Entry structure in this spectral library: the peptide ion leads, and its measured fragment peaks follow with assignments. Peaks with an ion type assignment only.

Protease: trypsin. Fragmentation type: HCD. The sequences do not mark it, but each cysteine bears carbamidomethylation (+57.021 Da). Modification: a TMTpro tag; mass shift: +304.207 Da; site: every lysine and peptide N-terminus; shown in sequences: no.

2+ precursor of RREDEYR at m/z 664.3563
112.0874 8 Imm-R-NH3
157.1086 9 y1-H2O
158.0925 5 y1-NH3
175.1192 29 y1
338.1825 49 y2
422.7337 5 b4-NH3++
431.2473 15 b4++
449.2146 8 y3-H2O
461.3166 6 b1
467.2254 36 y3
495.7687 6 b5++
565.2261 5 y4-NH3
577.3005 12 b6++
582.2524 12 y4
617.4172 12 b2
655.3508 56 parent-H2O++
655.8432 100 parent-NH3++
693.2842 7 y5-H2O
711.2947 6 y5
844.4602 19 b4-NH3
861.4870 20 b4
973.5042 7 b5-NH3
1153.5886 7 b6
Confidence: very high, 99%

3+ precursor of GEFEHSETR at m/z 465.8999
102.0554 22 Imm-E
110.0717 100 Imm-H
112.0873 4 Imm-R-NH3
120.0811 46 Imm-F
158.0925 7 y1-NH3
175.1191 20 y1
217.0821 4 int SE
225.0983 6 int HS
249.0984 4 int EH-H2O
259.1402 9 y2-NH3
267.1091 4 int EH
276.1667 43 y2
306.1483 7 y5-H2O++
315.1538 14 y5++
362.2359 13 b1
405.2095 7 y3
452.7279 3 b5++
463.2838 12 a2
474.2309 3 y4-H2O
491.2787 48 b2
492.2418 52 y4
610.3522 12 a3
611.2906 5 b8++
612.2750 3 y5-NH3
629.3005 32 y5
638.3472 23 b3
739.3947 9 a4
740.3318 5 y6-H2O
758.3430 10 y6
767.3897 22 b4
905.4112 8 y7
1034.4551 3 y8
Confidence: very high, 99%